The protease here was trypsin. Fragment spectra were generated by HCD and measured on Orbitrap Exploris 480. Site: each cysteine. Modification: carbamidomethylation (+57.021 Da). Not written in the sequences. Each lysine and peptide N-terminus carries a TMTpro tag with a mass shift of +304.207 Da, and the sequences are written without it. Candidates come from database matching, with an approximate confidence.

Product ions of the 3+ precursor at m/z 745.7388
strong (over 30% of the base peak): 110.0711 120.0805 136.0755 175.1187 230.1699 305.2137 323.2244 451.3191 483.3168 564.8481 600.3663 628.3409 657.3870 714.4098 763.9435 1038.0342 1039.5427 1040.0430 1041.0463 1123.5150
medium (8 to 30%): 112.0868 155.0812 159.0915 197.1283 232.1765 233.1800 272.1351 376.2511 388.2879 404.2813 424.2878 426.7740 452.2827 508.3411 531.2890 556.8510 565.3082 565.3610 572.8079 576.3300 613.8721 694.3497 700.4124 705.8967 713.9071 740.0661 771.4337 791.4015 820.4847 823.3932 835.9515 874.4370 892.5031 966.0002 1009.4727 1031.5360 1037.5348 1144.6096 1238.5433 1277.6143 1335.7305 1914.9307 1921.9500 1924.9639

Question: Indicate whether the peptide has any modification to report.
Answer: The answer is no.

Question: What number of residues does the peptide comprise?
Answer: Number of residues: 12.

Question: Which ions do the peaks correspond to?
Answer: 175.1187 is y1 +R, 565.3082 is y4 +LYN, 694.3497 is y5 +E, 823.3932 is y6 +E, 1009.4727 is y7 +W, 1123.5150 is y8 +N, 1238.5433 is y9 +D, 452.2827 is b1 +F, 565.3610 is b2 +I, 556.8510 is b4²⁺ +KD, 613.8721 is b5²⁺ +N, 771.4337 is b7²⁺ +WE, 835.9515 is b8²⁺ +E, 892.5031 is b9²⁺ +L, 272.1351 is y2-NH3, 424.2878 is a1, 740.0661 is precursor-NH3³⁺, 112.0868 is R-NH3 immonium, 120.0805 is F immonium, 136.0755 is Y immonium, 159.0915 is W immonium, 305.2137 is cleaved tag

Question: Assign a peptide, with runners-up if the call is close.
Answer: {"FIKDNWEELYNR": "99%"}

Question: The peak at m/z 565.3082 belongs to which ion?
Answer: m/z 565.3082 = y4; the last 4 residues (LYNR), charge 1+.

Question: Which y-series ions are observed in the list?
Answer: y1, y4, y5, y6, y7, y8 and y9.

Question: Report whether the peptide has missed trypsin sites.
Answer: 1 (after K3).

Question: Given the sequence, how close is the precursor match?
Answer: Theoretical m/z = 745.7400, thus error = -1.6 ppm.